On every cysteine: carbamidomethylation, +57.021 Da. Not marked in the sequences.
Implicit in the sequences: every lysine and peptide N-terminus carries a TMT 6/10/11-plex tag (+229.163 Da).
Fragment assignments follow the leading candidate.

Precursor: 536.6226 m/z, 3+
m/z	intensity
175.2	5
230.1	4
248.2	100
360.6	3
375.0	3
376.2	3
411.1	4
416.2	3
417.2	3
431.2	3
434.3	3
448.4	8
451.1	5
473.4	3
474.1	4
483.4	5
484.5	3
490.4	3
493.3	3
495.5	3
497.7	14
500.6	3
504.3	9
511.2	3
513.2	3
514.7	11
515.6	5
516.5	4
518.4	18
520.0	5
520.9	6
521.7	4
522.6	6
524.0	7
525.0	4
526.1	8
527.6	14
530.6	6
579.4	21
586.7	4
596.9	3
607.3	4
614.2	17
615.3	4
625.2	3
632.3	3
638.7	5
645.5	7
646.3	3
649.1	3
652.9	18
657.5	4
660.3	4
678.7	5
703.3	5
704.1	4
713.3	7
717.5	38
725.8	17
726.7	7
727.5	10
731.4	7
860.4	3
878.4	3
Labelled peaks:
y3 +FER	451.1
y4 +Y	614.2
y5 +V	713.3
y6 +F	860.4
b2 +SR	473.4
b6^2	448.4
b7^2 +V	497.7
b8^2 +Y	579.4
b9^2 +F	652.9
b10^2 +E	717.5
y4+i	615.3
Best candidate: SRGFAFVYFER, 0.99
Mods: only the fixed ones | Chemical formula: C74[13C]4H111N18[15N]O18 | Error: +0.0 ppm | Order not shown by the fragments: S1-R2, G3-A5

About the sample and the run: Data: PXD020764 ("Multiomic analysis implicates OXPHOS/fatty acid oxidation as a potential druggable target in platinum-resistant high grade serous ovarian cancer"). organism=Homo sapiens. Cell lysates digested, acetyl-lysine peptides enriched with an antibody, TMT-10plex labelled with a pooled bridge channel, analysed by LC-MS/MS on an Orbitrap Fusion. The protease used was trypsin. MS instrument: Orbitrap Fusion | fragmentation: CID. Fragments were measured at unit resolution, so match them within 0.5 m/z.